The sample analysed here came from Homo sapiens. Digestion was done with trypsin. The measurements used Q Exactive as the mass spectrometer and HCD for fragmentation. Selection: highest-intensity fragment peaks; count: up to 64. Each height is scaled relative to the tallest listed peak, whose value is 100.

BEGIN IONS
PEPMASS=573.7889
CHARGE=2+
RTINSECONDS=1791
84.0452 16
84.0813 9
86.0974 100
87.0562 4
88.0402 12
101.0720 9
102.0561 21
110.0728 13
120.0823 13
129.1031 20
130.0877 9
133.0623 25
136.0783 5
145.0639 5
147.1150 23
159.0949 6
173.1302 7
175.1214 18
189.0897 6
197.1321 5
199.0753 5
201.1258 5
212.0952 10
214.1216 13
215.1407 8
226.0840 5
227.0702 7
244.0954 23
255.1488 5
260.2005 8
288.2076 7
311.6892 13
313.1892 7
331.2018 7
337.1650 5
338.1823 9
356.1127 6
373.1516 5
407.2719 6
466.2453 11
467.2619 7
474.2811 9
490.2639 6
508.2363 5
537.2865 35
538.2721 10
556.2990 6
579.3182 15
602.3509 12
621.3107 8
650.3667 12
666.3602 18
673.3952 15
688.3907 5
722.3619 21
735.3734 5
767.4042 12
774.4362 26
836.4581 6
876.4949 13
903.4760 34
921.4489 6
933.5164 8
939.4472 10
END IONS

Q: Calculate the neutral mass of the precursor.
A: It is 1145.563 Da, since (m/z − 1.00728) × 2 gives that value.

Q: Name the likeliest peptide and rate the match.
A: DQETAQWLR (confident)

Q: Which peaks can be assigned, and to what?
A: Imm-E-H2O (84.0452), Imm-L/I (86.0974), a1 (88.0402), Imm-Q (101.0720), Imm-E (102.0561), Imm-W (159.0949), y1 (175.1214), b2-H2O (226.0840), b2-NH3 (227.0702), b2 (244.0954), y2 (288.2076), b3-NH3 (356.1127), y3 (474.2811), y4 (602.3509), y5 (673.3952), y6 (774.4362), y7 (903.4760)